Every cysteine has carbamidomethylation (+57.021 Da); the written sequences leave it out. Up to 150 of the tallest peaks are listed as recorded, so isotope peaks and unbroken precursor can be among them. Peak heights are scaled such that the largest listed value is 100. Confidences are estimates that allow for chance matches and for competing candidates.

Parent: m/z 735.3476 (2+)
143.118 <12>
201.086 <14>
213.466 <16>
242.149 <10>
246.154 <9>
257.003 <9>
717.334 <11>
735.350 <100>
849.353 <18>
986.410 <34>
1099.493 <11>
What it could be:
* AVAELHTDEEEAR (confidence 0.90)
PTMs: none | Chemical formula: C60H96N18O25 | Mass error: +0.8 ppm | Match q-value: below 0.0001 | Measured neutral mass: 1468.681 Da
Assignments: 143.118 [a2] | 201.086 [internal-AE] | 242.149 [b3] | 246.154 [y2] | 849.353 [y7] | 986.410 [y8] | 1099.493 [y9]

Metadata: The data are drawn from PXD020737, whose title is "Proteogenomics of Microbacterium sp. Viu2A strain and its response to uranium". Origin (species): Microbacterium sp. Experimental condition: strain: Viu2A. The digestion used trypsin. Instrument | Q Exactive HF.